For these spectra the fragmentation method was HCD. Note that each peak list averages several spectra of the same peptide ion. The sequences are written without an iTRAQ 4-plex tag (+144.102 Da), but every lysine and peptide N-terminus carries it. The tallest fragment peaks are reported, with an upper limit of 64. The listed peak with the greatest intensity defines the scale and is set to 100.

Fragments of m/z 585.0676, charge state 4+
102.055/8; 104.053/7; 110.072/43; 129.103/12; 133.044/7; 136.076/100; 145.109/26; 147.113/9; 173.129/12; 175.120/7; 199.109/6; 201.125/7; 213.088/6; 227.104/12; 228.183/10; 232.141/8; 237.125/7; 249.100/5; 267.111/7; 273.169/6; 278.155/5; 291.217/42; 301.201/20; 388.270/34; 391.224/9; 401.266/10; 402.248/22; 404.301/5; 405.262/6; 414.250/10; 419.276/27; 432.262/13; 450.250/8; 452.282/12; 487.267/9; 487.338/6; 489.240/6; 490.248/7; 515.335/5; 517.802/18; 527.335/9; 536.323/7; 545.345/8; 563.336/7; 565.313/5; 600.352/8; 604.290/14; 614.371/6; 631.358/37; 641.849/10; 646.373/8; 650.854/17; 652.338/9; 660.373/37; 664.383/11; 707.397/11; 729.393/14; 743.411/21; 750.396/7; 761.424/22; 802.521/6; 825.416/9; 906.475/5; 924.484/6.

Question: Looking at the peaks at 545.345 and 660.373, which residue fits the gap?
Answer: Spacing 115.028 -> aspartate (D), residue mass 115.027.

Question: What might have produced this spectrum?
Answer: SISLDTYIEHMKPDQK
Confidence: 0.99
Could also be: -

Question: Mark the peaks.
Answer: y(1) 291.217, y(2) 419.276, y(4) 631.358, y(5)^2 452.282, y(6)^2 517.802, y(7)^3 391.224, y(8)^2 650.854, y(9)^2 707.397, b(1) 232.141, b(3) 432.262, b(4) 545.345, b(5) 660.373, b(6) 761.424, b(7) 924.484, b(10)^2 652.338, y(2)-H2O 401.266, y(2)-NH3 402.248, y(8)-H2O^2 641.849, b(3)-H2O 414.250, b(4)-H2O 527.335, b(6)-H2O 743.411, b(7)-H2O 906.475, int(IS-CO) 173.129, int(IS) 201.125, int(PD) 213.088, int(EH-H2O) 249.100, int(EH) 267.111, imm E 102.055, imm M 104.053, imm H 110.072, imm Y 136.076, whole tag 145.109

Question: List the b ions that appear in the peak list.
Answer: b1, b3, b4, b5, b6, b7 and b10.

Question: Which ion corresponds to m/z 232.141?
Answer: The ion observed at m/z 232.141 is b(1). It represents the first residue (S), charge 1+.

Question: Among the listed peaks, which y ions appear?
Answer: y1, y2, y4, y5, y6, y7, y8 and y9.